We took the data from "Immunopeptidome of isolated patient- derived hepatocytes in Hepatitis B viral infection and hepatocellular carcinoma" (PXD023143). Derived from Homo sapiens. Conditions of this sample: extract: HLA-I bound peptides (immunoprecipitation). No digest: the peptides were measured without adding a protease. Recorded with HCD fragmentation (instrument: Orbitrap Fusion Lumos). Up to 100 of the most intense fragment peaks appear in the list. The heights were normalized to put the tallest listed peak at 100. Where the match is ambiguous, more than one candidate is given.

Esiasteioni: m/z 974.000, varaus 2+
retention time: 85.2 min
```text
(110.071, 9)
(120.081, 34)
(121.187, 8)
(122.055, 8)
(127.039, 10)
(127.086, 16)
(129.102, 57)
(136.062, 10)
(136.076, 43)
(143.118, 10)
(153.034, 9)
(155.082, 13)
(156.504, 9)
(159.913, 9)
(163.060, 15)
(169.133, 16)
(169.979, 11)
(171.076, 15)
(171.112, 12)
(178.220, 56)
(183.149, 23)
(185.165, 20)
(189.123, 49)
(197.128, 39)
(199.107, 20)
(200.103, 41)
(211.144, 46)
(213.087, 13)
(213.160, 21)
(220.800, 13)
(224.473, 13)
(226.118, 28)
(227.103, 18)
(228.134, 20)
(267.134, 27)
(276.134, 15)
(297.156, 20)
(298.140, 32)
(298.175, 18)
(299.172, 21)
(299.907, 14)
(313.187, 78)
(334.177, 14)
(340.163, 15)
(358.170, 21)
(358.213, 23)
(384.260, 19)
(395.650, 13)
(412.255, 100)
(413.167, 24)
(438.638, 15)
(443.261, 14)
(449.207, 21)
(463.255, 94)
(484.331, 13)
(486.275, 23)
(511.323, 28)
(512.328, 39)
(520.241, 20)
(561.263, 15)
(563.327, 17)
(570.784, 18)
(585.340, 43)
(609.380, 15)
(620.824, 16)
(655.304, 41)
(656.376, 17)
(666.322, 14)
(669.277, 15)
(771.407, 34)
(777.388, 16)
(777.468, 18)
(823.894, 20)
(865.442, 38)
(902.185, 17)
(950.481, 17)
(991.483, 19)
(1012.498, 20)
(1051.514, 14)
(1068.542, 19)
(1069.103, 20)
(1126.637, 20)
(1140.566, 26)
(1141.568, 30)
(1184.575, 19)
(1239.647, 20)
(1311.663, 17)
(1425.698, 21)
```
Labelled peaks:
y2 +VA 189.123
b3 +NKD 358.170
b6 +PEA 655.304
b8 +PI 865.442
b9 +F 1012.498
b10 +Q 1140.566
b10^2+ 570.784
b11 +V 1239.647
b13 +AD 1425.698
y2-H2O 171.112
b2-NH3 226.118
b3-H2O 340.163
imm F 120.081
imm Y 136.076
b10 isotope 1141.568
Assignment: NKDPEAPIFQVADYGIVA
Probability: 0.90
Alternatives: n/a
Chemical formula: C89H135N21O28; Theoretical neutral mass: 1945.9785 Da; Protein: Electron transfer flavoprotein subunit alpha, mitochondrial (ETFA, P13804); Location: 300-317; Species: Homo sapiens; Precursor neutral mass: 1945.985 Da; Order taken from the database: N1-D3, P4-A6, P7-I8, A12-D13, Y14-I16, V17-A18